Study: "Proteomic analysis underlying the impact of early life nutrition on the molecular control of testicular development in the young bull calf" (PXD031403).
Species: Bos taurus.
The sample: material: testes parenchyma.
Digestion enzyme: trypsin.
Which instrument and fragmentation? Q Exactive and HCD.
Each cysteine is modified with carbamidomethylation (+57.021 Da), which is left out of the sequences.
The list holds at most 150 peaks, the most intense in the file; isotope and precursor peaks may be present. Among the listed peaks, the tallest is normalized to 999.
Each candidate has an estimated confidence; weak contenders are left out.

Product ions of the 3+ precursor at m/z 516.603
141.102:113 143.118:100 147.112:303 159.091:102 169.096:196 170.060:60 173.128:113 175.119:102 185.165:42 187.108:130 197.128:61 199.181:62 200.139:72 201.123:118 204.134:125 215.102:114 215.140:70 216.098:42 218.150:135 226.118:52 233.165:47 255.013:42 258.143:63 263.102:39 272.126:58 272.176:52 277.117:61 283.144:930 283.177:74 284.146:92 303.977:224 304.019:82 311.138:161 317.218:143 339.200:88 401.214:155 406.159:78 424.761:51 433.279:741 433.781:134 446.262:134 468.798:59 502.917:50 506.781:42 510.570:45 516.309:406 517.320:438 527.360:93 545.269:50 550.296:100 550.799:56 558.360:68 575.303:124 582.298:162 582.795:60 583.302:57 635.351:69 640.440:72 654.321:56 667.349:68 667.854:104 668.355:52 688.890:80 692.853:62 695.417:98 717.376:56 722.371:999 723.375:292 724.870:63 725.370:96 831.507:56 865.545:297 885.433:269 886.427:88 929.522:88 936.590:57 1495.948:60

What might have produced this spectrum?
#1 VDGISM(ox)SFHNLLAK, 99%

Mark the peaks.
147.112 (y1), 582.298 (y10++), 218.150 (y2), 187.108 (a2), 201.123 (y2-NH3), 215.102 (b2), 667.854 (y12++ isotope), 550.296 (y10-CH4SO++), 695.417 (y6), 929.522 (y8), 200.139 (y2-H2O), 635.351 (y12-CH4SO++), 667.349 (y12++), 558.360 (y5), 582.795 (y10++ isotope), 272.126 (b3), 583.302 (y10++ 2nd isotope), 550.799 (y10-CH4SO++ isotope), 668.355 (y12++ 2nd isotope)
Probably mixed in: FYFEELGK, charge 2, m/z 516.76; its peaks: 204.134 (y2), 311.138 (b2), 317.218 (y3), 446.262 (y4), 575.303 (y5), 722.371 (y6), 885.433 (y7)